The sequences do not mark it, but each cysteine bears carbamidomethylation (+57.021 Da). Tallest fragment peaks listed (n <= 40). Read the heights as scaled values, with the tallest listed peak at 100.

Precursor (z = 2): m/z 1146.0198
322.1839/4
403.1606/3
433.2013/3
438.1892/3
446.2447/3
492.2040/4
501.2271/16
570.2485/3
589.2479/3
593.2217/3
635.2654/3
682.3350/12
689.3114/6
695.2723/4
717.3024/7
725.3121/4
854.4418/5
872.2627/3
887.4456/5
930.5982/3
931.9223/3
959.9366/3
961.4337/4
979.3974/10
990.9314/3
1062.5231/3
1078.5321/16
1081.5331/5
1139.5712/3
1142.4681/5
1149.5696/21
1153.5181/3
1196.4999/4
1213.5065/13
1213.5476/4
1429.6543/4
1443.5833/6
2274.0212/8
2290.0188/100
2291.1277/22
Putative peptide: GDLSGASEFDYAPEGLTCVFR, 0.90
PTMs: only the fixed ones
Calculated monoisotopic mass: 2290.0212 Da
Matched intensity: 34%
Bonds covered: 8 of 20
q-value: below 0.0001
Precursor neutral mass: 2290.025 Da
Ion assignments: 322.1839 -> y2+, 501.2271 -> b6+, 570.2485 -> b7-H2O+, 682.3350 -> y5+, 689.3114 -> a8+, 717.3024 -> b8+, 959.9366 -> y17++, 979.3974 -> b10+, 1078.5321 -> y9+, 1142.4681 -> b11+, 1149.5696 -> y10+, 1213.5065 -> b12+

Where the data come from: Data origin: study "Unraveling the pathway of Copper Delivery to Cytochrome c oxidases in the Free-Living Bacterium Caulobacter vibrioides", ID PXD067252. The origin of the sample is Caulobacter vibrioides NA1000. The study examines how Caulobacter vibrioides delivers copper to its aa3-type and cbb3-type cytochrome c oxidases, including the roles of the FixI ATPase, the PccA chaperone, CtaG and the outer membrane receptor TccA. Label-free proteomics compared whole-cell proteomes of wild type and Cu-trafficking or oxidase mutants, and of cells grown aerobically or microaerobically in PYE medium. Experimental condition: strain: NA1000; material: whole cells. For digestion, trypsin was used. Instrument used: timsTOF Pro.